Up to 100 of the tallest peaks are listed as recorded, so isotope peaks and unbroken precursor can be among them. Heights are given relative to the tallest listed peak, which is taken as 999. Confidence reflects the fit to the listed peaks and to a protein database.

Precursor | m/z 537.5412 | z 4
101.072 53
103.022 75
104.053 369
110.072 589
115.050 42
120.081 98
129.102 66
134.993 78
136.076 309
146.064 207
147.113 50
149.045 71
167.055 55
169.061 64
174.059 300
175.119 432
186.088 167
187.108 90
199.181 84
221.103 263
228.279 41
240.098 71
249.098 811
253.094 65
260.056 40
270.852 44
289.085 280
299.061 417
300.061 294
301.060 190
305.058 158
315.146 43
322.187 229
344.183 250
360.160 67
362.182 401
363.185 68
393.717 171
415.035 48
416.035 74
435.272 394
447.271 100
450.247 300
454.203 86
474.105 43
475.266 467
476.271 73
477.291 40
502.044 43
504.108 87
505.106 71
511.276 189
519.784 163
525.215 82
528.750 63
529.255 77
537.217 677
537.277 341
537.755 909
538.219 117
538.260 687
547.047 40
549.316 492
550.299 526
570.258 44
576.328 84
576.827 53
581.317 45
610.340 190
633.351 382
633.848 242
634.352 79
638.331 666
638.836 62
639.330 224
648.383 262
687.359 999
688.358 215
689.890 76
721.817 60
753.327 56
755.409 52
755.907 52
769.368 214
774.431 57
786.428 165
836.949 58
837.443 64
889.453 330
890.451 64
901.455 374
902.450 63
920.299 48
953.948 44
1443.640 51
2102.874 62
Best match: [Gln->pyro-Glu]-QHLIYMLNLHRPTC[Carbamidomethyl]IVR, 0.99
PTMs: cyclisation to pyroglutamate on the N-terminus and carbamidomethylation on C14
Formula: C96H155N29O23S2
Explained intensity: 35%
Bonds covered: 9 of 16
Marked peaks: 101.072 (immonium Q), 104.053 (immonium M), 110.072 (immonium H), 136.076 (immonium Y), 175.119 (y1), 221.103 (a2), 249.098 (b2), 362.182 (b3), 363.185 (b3 13C), 447.271 (a4), 475.266 (b4), 476.271 (b4 13C), 511.276 (y8-NH3 2+), 519.784 (y8 2+), 576.328 (y9 2+), 576.827 (y9 2+ 13C), 633.351 (y10 2+), 633.848 (y10 2+ 13C), 634.352 (y10 2+ 13C2), 638.331 (b5), 639.330 (b5 13C), 689.890 (y11 2+), 755.409 (y12 2+), 755.907 (y12 2+ 13C), 769.368 (b6), 836.949 (y13 2+)

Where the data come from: The sample comes from Homo sapiens. The sample: strain: U2OS; material: cells; method: Q Exactive HF. The proteins had been digested by trypsin. Precursors were fragmented using HCD.